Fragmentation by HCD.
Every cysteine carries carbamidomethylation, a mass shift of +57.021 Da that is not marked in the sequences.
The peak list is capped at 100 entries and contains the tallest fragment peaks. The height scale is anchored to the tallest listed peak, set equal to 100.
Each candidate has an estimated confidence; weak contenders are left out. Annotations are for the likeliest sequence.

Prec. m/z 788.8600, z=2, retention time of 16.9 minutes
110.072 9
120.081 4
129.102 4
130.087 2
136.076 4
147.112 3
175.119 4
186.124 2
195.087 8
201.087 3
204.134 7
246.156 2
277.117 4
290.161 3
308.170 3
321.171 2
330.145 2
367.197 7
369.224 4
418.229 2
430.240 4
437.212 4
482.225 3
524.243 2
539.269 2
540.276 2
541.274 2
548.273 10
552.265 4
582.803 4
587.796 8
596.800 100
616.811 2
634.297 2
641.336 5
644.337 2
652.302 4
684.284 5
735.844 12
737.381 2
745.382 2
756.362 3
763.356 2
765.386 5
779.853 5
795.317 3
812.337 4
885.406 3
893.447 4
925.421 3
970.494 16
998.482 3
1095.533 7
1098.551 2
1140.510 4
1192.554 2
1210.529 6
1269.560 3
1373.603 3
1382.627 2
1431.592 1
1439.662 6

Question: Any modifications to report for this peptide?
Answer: Nope.

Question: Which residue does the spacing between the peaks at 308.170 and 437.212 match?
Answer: The match is glutamate (E): gap 129.042, residue mass 129.043.

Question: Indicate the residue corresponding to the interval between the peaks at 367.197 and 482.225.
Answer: Here the gap is 115.028, a match for aspartate (D) with its residue mass of 115.027.

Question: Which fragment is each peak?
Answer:
Imm-H	110.072
y1-18	129.102
y1-17	130.087
Imm-Y	136.076
y1	147.112
y2-18	186.124
b2	195.087
y2	204.134
b3-18	290.161
b3	308.170
y3	367.197
b4	437.212
y4	482.225
b5	524.243
b6-18	634.297
b6	652.302
y6	684.284
b7	765.386
precursor-18^2	779.853
y7-17	795.317
y7	812.337
b8	893.447
y8	925.421
y10	1140.510
b11	1210.529
y11	1269.560
b12	1373.603
y12	1382.627
y13	1439.662

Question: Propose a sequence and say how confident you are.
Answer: HGLESQIQSDDYGK
P(correct): 90%

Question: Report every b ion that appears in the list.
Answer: b2, b3, b4, b5, b6, b7, b8, b11 and b12.

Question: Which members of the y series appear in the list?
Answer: y1, y2, y3, y4, y6, y7, y8, y10, y11, y12 and y13.

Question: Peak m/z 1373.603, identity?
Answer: The m/z 1373.603 peak is b12, meaning the first 12 residues (HGLESQIQSDDY), charge 1+.

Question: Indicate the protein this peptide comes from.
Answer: Spectrin beta chain, non-erythrocytic 1 (SPTBN1, Q01082), residues 1397 to 1410.